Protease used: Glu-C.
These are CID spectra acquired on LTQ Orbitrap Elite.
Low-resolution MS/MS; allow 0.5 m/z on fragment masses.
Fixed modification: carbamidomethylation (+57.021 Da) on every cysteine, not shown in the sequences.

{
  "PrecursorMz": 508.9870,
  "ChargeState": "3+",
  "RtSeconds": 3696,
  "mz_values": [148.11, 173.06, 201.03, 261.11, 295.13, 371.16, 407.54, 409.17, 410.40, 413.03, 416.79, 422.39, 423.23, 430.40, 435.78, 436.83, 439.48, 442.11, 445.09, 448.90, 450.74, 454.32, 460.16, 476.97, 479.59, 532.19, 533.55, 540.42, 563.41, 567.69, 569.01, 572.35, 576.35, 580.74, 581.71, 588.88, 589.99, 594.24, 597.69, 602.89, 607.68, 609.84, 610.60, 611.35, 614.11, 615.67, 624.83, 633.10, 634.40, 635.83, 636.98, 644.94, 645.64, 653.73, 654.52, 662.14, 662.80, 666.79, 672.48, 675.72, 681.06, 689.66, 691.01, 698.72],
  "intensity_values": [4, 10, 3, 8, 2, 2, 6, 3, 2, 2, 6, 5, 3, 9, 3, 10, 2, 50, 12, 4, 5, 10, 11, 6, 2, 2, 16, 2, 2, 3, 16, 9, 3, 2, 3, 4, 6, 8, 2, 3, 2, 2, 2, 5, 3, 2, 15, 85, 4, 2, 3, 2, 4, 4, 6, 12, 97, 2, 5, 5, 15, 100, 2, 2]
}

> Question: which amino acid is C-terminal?
Glutamate, written E.

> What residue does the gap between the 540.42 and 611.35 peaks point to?
Observed difference: 70.93. Matching residue: alanine (A). Residue mass: 71.04.

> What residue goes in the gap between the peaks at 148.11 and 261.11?
gap=113.00; residue=leucine or isoleucine (L/I); residue mass=113.08

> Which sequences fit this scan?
{"LGKKLAKNVLAQLE": 0.99}

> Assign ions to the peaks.
148.11 = y1, 261.11 = y2, 460.16 = y4, 533.55 = b10++, 540.42 = b5, 569.01 = b11++, 611.35 = b6, 633.10 = b12++, 672.48 = y6, 689.66 = b13++

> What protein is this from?
Glucose-6-phosphate isomerase (pgi1, P78917), residues 514 to 527.

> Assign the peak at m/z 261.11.
At m/z 261.11: y2, corresponding to the last 2 residues (LE), charge 1+.